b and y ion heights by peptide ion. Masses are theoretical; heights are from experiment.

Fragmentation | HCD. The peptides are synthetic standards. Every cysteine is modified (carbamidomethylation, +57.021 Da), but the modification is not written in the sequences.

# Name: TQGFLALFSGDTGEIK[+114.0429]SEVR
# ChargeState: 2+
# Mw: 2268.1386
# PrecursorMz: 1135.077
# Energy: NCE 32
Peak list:
175.1190 7 <y_1+> | 230.1135 26 <b_2+> |
274.1874 18 <y_2+> | 287.1350 27 <b_3+> |
403.2299 6 <y_3+> | 434.2034 16 <b_4+> |
490.2620 25 <y_4+> | 547.2875 9 <b_5+> |
618.3246 15 <b_6+> | 731.4086 11 <b_7+> |
732.3999 23 <y_5+> | 845.4839 18 <y_6+> |
1031.5480 17 <y_8+> | 1132.5957 46 <y_9+> |
1247.6227 10 <y_10+> | 1304.6440 57 <y_11+> |
1391.6761 100 <y_12+> | 1538.7445 99 <y_13+> |
1651.8286 48 <y_14+> | 1722.8657 34 <y_15+>

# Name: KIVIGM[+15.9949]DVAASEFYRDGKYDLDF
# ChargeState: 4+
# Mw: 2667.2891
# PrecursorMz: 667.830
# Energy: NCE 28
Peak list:
166.0863 18 <y_1+> | 242.1863 4 <b_2+> |
281.1132 6 <y_2+> | 329.7014 4 <b_6++> |
341.2547 20 <b_3+> | 387.2149 9 <b_7++> |
394.1973 1 <y_3+> | 436.7491 3 <b_8++> |
454.3388 23 <b_4+> | 472.2677 3 <b_9++> |
511.3603 11 <b_5+> | 646.3013 3 <y_10++> |
658.3956 7 <b_6+> | 672.2875 2 <y_5+> |
719.8355 6 <y_11++> | 759.0403 2 <b_20+++> |
773.4226 60 <b_7+> | 784.3568 7 <y_12++> |
827.8728 27 <y_13++> | 835.0773 5 <b_22+++> |
857.4039 2 <y_7+> | 863.3914 48 <y_14++> |
872.4910 10 <b_8+> | 898.9099 100 <y_15++> |
943.5281 5 <b_9+> | 948.4442 4 <y_16++> |
1005.9576 6 <y_17++>

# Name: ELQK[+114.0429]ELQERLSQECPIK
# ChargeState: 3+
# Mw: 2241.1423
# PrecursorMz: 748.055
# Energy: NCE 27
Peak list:
147.1128 7 <y_1+> | 243.1339 3 <b_2+> |
357.2496 8 <y_3+> | 371.1925 3 <b_3+> |
517.2803 6 <y_4+> | 565.8030 5 <y_9++> |
613.3304 3 <b_4+> | 630.3243 11 <y_10++> |
646.3229 3 <y_5+> | 694.3536 19 <y_11++> |
742.3730 100 <b_5+> | 750.8956 29 <y_12++> |
815.4169 53 <y_13++> | 855.4570 2 <b_6+> |
861.4135 6 <y_7+> | 863.4420 3 <b_13++> |
936.4858 45 <y_14++> | 974.4976 4 <y_8+> |
983.5156 2 <b_7+> | 1000.5151 24 <y_15++>

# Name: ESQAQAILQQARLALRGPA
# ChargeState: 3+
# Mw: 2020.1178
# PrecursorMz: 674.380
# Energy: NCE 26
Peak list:
217.0819 2 <b_2+> | 345.1405 6 <b_3+> |
416.1776 7 <b_4+> | 427.2720 3 <y_8++> |
462.7905 5 <y_9++> | 513.3143 1 <y_5+> |
526.8198 10 <y_10++> | 544.2361 4 <b_5+> |
584.3515 1 <y_6+> | 590.8491 24 <y_11++> |
615.2733 4 <b_6+> | 647.3911 64 <y_12++> |
697.4355 1 <y_7+> | 703.9332 58 <y_13++> |
728.3574 2 <b_7+> | 739.4517 100 <y_14++> |
803.4810 62 <y_15++> | 838.9996 52 <y_16++> |
903.0289 8 <y_17++>

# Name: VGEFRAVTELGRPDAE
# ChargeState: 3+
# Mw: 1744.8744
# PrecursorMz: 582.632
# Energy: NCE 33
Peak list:
148.0604 12 <y_1+> | 157.0972 8 <b_2+> |
219.0975 2 <y_2+> | 286.1397 2 <b_3+> |
330.6768 1 <b_6++> | 379.1956 2 <y_7++> |
430.7349 1 <b_8++> | 431.1772 7 <y_4+> |
587.2784 2 <y_5+> | 589.3093 2 <b_5+> |
644.2998 44 <y_6+> | 657.3441 4 <y_12++> |
658.3595 3 <b_12++> | 660.3464 12 <b_6+> |
730.8782 26 <y_13++> | 757.3839 29 <y_7+> |
759.4148 12 <b_7+> | 764.3994 15 <b_14++> |
795.3995 22 <y_14++> | 799.9179 6 <b_15++> |
823.9103 100 <y_15++> | 860.4625 5 <b_8+> |
886.4265 13 <y_8+> | 987.4742 12 <y_9+> |
989.5051 16 <b_9+> | 1157.5797 1 <y_11+>

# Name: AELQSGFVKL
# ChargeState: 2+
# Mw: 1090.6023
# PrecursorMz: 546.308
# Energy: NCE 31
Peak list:
132.1019 12 <y_1+> | 201.0870 100 <b_2+> |
260.1969 62 <y_2+> | 314.1711 15 <b_3+> |
359.2653 14 <y_3+> | 563.3552 17 <y_5+> |
650.3872 69 <y_6+> | 778.4457 51 <y_7+> |
891.5298 70 <y_8+> | 1020.5724 9 <y_9+>

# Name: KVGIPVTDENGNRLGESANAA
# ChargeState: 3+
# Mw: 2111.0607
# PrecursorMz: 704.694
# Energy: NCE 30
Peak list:
161.0921 35 <y_2+> | 228.1707 6 <b_2+> |
275.1350 7 <y_3+> | 398.2762 64 <b_4+> |
470.2609 7 <b_9++> | 594.3973 17 <b_6+> |
690.8651 19 <b_13++> | 747.4072 16 <b_14++> |
775.9179 9 <b_15++> | 810.4720 13 <b_8+> |
840.4392 50 <b_16++> | 883.9552 35 <b_17++> |
919.4738 83 <b_18++> | 976.4952 100 <b_19++>

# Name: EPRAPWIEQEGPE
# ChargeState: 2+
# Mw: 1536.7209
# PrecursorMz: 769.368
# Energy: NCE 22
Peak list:
227.1026 6 <b_2+> | 245.1132 100 <y_2+> |
302.1347 75 <y_3+> | 383.2037 5 <b_3+> |
431.1772 26 <y_4+> | 454.2408 11 <b_4+> |
551.2936 1 <b_5+> | 554.2827 2 <b_9++> |
559.2358 20 <y_5+> | 618.8040 5 <b_10++> |
647.3148 7 <b_11++> | 688.2784 25 <y_6+> |
695.8411 4 <b_12++> | 704.8464 3 <y_12++> |
737.3729 9 <b_6+> | 801.3625 10 <y_7+> |
850.4570 22 <b_7+> | 979.4996 13 <b_8+> |
1084.4945 8 <y_9+> | 1107.5582 14 <b_9+> |
1155.5317 2 <y_10+> | 1236.6007 22 <b_10+> |
1293.6222 22 <b_11+>